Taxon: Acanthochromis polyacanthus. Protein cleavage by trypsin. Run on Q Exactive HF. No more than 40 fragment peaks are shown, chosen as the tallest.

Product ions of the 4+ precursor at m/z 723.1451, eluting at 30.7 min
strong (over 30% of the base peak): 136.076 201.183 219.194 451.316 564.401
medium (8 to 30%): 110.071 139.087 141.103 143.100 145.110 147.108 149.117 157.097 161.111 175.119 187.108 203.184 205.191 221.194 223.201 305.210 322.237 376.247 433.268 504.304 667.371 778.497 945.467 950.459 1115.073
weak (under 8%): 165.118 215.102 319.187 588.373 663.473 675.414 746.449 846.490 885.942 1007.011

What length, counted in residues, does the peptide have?
Residues: 16.

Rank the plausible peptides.
[iTRAQ8plex]-QAYYDK[iTRAQ8plex]YDDELVDVLK[iTRAQ8plex]
Assignment confidence: high

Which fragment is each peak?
{"y1": 451.32, "y2": 564.40, "imm Y": 136.08, "whole tag": 305.21, "b1": 433.27, "y4": 778.50, "b10(2+)": 950.46, "b2": 504.30, "b3": 667.37, "b5": 945.47, "y3": 663.47, "b9(2+)": 885.94, "b11(2+)": 1007.01}

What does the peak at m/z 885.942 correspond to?
The ion b9(2+) accounts for m/z 885.942: the first 9 residues (QAYYDKYDD), charge 2+.

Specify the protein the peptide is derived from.
Annexin (A0A3Q1F597), residues 136 to 151.